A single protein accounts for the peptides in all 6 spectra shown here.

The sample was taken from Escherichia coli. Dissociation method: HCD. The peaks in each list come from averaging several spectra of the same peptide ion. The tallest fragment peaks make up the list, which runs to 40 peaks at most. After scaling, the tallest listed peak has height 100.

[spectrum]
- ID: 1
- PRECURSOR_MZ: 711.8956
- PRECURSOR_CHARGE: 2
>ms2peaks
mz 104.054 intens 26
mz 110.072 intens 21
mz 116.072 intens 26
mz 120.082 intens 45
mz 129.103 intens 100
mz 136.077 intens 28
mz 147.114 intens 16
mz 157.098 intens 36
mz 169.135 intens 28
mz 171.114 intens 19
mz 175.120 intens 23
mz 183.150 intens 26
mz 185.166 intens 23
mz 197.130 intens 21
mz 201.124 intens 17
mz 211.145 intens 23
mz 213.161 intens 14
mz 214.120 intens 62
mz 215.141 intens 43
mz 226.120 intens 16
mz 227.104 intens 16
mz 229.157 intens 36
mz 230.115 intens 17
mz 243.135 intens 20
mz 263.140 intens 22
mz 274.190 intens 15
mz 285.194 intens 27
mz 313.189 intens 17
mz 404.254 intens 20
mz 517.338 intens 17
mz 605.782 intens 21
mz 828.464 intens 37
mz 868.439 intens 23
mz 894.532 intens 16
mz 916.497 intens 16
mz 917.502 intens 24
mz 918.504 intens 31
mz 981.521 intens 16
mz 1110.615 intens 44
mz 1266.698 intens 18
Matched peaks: 129.10 = a1 | 136.08 = imm Y | 147.11 = y1 | 157.10 = b1 | 171.11 = internal LG | 197.13 = internal TI-H2O | 201.12 = internal VT | 214.12 = b2 | 215.14 = internal TI | 229.16 = y2-NH3 | 285.19 = a3 | 313.19 = b3 | 404.25 = y4 | 517.34 = y5 | 894.53 = y8 | 1110.62 = y10 | 1266.70 = y12
Peptide: [Carbamyl]-IGVTDYTILGTVK (confidence 0.99)

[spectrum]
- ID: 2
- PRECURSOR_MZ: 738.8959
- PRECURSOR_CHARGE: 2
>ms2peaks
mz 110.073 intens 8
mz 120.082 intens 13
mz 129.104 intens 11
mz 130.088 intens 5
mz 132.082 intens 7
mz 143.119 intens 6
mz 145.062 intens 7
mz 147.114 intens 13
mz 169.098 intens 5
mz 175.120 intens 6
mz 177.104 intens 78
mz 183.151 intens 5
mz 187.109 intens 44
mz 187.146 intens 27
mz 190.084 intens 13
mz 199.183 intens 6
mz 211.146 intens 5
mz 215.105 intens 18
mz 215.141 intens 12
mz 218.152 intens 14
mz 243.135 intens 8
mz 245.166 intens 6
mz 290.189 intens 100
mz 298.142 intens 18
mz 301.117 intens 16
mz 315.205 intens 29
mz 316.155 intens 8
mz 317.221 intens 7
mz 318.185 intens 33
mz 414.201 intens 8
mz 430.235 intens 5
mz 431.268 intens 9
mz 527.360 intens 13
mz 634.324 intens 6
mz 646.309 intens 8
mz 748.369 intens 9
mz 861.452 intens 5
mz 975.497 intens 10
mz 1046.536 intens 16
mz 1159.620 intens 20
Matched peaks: 120.08 = imm F | 129.10 = y1-H2O | 130.09 = y1-NH3 | 147.11 = y1 | 169.10 = internal PA | 177.10 = a1 | 218.15 = y2 | 290.19 = a2 | 315.21 = y3 | 318.19 = b2 | 430.24 = y4 | 431.27 = b3 | 634.32 = y6 | 748.37 = y7 | 861.45 = y8 | 975.50 = y9 | 1046.54 = y10 | 1159.62 = y11
Peptide: [Carbamidomethyl]-FLLANLNGFDPAK (confidence 0.99)

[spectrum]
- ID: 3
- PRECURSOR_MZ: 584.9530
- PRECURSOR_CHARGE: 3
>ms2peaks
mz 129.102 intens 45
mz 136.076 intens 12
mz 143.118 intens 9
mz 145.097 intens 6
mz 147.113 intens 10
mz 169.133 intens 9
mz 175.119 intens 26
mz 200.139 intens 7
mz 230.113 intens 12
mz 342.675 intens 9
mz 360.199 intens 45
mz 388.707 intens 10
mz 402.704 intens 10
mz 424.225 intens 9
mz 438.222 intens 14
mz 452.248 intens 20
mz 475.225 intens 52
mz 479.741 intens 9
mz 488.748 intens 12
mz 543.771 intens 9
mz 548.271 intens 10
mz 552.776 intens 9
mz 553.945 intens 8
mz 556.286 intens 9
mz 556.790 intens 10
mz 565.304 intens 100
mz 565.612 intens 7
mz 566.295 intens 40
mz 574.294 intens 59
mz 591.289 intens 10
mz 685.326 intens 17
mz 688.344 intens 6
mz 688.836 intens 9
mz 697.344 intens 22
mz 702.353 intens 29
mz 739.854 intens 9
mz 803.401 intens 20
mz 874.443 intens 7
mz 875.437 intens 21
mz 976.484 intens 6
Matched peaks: 136.08 = imm Y | 175.12 = y1 | 200.14 = b2 | 230.11 = internal TQ | 342.68 = y6-H2O++ | 360.20 = y3 | 475.23 = y4 | 556.29 = y5-H2O | 574.29 = y5 | 685.33 = y6-NH3 | 702.35 = y6 | 803.40 = y7 | 874.44 = y8
Peptide: AKC[Carbamidomethyl]REYAATQVDGQR (confidence 0.99)

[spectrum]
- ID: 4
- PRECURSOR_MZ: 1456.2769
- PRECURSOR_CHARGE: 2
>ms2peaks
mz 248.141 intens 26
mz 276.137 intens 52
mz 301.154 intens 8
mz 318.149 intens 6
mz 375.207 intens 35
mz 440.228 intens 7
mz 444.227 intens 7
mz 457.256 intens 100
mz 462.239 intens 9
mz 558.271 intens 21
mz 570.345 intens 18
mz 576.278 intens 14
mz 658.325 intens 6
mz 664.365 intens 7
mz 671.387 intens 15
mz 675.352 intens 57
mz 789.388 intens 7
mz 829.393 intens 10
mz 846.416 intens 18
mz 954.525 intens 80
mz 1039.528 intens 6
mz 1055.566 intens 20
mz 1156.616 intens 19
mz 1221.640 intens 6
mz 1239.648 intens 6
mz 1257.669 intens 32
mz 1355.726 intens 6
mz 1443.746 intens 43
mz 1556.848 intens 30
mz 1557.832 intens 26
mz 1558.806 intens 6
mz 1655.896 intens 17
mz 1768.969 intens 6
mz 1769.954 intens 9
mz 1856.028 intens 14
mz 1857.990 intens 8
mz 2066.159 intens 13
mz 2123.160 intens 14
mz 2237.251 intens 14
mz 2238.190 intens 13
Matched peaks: 248.14 = a2 | 276.14 = b2 | 301.15 = internal VSN | 375.21 = b3 | 440.23 = y4-NH3 | 444.23 = b4-H2O | 457.26 = y4 | 462.24 = b4 | 558.27 = b5-H2O | 570.35 = y5 | 576.28 = b5 | 658.33 = b6-NH3 | 671.39 = y6 | 675.35 = b6 | 789.39 = b7 | 829.39 = b8-NH3 | 846.42 = b8 | 954.53 = y8 | 1039.53 = b10-NH3 | 1055.57 = y9 | 1156.62 = y10 | 1239.65 = b12-NH3 | 1257.67 = y11 | 1355.73 = b13 | 1443.75 = y12 | 1556.85 = y13 | 1557.83 = y13 iso1 | 1655.90 = y14 | 1768.97 = y15 | 1769.95 = y15 iso1 | 1856.03 = y16 | 2066.16 = y18 | 2123.16 = y19 | 2237.25 = y20
Peptide: [Carbamidomethyl]-FAVSNVNGPISLVIWTTTPWTLPANR (confidence 0.99)

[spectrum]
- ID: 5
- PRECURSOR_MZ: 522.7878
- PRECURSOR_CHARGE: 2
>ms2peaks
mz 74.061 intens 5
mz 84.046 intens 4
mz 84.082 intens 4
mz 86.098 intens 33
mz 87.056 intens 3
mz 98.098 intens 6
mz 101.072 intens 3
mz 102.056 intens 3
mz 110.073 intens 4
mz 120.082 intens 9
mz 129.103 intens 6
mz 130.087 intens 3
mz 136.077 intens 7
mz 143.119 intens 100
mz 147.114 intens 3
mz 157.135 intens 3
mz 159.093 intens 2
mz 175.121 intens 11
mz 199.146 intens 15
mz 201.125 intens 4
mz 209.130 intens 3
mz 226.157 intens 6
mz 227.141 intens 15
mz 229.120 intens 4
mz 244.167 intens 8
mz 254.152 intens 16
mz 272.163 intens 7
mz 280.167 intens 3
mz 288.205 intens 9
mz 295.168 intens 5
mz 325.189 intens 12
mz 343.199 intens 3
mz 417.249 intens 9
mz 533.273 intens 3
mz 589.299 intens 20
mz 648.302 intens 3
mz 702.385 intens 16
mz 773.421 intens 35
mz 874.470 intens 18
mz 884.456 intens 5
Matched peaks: 74.06 = imm T | 84.05 = imm E-H2O | 86.10 = imm L/I | 102.06 = imm E | 143.12 = a1 | 175.12 = y1 | 244.17 = a2 | 254.15 = b2-H2O | 272.16 = b2 | 288.21 = y2 | 325.19 = b3-H2O | 343.20 = b3 | 417.25 = y3 | 589.30 = y5 | 702.39 = y6 | 773.42 = y7 | 874.47 = y8
Peptide: [Carbamidomethyl]-LTALGDELR (confidence 0.99)

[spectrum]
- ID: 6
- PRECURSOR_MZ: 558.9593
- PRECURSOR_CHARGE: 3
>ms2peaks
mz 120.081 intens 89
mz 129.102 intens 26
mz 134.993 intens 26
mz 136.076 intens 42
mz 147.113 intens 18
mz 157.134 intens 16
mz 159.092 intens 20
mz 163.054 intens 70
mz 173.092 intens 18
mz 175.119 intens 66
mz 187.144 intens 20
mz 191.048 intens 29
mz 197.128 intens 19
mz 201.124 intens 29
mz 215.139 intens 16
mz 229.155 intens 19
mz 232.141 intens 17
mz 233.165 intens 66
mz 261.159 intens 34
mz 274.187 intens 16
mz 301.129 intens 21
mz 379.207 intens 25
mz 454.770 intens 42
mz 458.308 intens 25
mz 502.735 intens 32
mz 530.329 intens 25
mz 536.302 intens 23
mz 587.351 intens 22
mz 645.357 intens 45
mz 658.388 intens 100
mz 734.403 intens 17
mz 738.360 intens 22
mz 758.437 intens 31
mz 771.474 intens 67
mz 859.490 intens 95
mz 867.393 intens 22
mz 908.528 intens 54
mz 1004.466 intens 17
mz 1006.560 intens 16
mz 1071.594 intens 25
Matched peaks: 136.08 = imm Y | 163.05 = a2 | 173.09 = internal TA | 175.12 = y1 | 191.05 = b2 | 274.19 = y2 | 301.13 = internal YH | 454.77 = y8++ | 458.31 = y4 | 536.30 = y9++ | 587.35 = y5 | 658.39 = y6 | 734.40 = y13-NH3++ | 771.47 = y7 | 908.53 = y8 | 1071.59 = y9
Peptide: SCQTALYHIAEALVR (confidence 0.99)

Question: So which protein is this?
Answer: Isoleucine--tRNA ligase (ileS, P00956).

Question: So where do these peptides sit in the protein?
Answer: AKCREYAATQVDGQR (124-138), FAVSNVNGPISLVIWTTTPWTLPANR (226-251), IGVTDYTILGTVK (285-297), FLLANLNGFDPAK (661-673), SCQTALYHIAEALVR (747-761), LTALGDELR (852-860).

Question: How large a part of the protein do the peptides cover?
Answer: The peptides cover 91 of the 938 residues, i.e. 10%.